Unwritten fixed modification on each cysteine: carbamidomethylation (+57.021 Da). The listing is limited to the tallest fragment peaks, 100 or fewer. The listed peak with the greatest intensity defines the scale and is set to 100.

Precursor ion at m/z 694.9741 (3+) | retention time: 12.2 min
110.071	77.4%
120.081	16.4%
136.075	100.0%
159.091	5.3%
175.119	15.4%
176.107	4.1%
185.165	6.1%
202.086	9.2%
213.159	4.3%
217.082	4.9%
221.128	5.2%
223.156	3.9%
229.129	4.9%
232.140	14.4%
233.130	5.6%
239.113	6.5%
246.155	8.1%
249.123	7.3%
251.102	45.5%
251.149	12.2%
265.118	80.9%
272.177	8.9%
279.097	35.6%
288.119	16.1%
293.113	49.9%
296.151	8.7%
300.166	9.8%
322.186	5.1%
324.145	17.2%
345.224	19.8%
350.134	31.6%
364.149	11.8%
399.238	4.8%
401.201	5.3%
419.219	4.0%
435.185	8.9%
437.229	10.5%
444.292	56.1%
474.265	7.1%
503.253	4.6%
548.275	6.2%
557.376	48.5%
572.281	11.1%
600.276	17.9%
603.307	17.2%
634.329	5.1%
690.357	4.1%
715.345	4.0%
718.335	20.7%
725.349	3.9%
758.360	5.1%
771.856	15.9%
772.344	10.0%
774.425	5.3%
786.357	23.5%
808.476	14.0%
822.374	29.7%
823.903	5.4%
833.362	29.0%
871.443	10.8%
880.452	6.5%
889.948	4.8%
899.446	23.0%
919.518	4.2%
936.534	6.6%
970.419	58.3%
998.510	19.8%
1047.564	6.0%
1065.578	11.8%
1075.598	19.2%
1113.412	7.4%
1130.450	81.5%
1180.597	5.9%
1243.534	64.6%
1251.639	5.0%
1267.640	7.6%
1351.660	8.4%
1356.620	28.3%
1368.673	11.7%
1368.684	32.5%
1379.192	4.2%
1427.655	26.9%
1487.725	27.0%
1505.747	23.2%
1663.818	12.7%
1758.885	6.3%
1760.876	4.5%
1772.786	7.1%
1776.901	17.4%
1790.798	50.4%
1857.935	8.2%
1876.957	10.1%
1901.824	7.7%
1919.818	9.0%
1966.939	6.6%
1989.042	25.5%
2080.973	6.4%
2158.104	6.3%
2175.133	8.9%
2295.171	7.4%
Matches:
- YEFTDALLCHDDELEGR (very strong)
Error: +0.2 ppm; Explained intensity: 49%; Measured neutral mass: 2081.900 Da
What each peak is:
  175.119 y1
  232.140 y2
  474.265 y4
  603.307 y5
  718.335 y6
  833.362 y7
  970.419 y8
  1130.450 y9
  1243.534 y10
  1356.620 y11
  1427.655 y12
  822.374 y14(2+)
  1790.798 y15
  293.113 b2
  1772.786 y15-H2O
  1901.824 y16-H2O
  265.118 a2
  217.082 internal TD
  221.128 internal FT-CO
  249.123 internal FT
  288.119 internal TDA
  364.149 internal FTD
  401.201 internal TDAL
  435.185 internal FTDA
  110.071 imm(H)
  120.081 imm(F)
  136.075 imm(Y)

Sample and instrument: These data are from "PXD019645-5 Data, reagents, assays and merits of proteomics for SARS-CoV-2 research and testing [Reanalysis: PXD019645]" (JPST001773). Protein digestion was performed with trypsin. Instrument used: Orbitrap Fusion Lumos.